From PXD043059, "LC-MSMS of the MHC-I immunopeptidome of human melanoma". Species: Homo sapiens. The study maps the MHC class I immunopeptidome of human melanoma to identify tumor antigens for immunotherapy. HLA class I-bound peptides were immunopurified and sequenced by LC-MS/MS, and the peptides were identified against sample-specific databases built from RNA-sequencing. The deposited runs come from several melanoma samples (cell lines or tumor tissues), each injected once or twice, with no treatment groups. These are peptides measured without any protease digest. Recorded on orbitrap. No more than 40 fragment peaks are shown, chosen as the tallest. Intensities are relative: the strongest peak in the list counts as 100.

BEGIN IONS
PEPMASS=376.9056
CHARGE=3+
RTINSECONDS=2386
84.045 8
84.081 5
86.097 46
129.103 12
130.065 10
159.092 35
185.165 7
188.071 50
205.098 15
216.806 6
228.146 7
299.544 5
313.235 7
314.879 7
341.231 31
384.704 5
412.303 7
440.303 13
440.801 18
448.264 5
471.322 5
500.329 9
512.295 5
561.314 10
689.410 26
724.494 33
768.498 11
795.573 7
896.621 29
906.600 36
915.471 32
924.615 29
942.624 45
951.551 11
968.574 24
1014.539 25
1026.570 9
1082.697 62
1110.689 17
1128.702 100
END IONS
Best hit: RALVKRVTW (99%)
Modified residues: none
Molecular formula: C52H89N17O11
Intensity explained: 52%
Protein match: PHD and RING finger domain-containing protein 1 (PHRF1, Q9P1Y6)
Neutral mass: 1127.695 Da
Order not fixed by the main ion series: R1-A2, V7-T8
Matched peaks: 205.098 is y1 | 561.314 is y4 | 689.410 is y5 | 228.146 is b2 | 341.231 is b3 | 440.303 is b4 | 724.494 is b6 | 924.615 is b8 | 906.600 is b8-H2O | 313.235 is a3 | 412.303 is a4 | 896.621 is a8 | 1128.702 is p | 84.081 is imm. K-NH3 | 86.097 is imm. L/I | 159.092 is imm. W